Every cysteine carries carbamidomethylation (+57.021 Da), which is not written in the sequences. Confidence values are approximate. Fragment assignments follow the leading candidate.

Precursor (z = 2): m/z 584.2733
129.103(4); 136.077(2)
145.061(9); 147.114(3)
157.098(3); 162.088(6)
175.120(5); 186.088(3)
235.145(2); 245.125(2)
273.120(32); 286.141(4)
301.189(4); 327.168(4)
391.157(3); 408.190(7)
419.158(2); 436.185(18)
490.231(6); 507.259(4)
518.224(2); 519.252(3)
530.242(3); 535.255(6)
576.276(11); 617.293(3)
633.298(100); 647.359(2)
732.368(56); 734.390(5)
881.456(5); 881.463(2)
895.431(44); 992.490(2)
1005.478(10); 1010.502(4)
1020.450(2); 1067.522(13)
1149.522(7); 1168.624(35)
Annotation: 129.10 -> y1-18 | 147.11 -> y1 | 419.16 -> y3-17 | 436.19 -> y3 | 518.22 -> y4-17 | 535.26 -> y4 | 633.30 -> b5 | 732.37 -> b6
Likeliest peptide: M[Oxidation]LEKDVCEK
Estimated confidence: 0.60
Also possible: none
Precursor neutral mass: 1166.532 Da

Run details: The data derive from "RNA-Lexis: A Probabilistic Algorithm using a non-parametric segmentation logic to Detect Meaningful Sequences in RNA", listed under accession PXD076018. The sample originates from Homo sapiens. The proteins were cleaved with trypsin. Source instrument: Orbitrap Exploris 480. Fragment m/z values are singly charged equivalents where a charge could be assigned, and as recorded otherwise.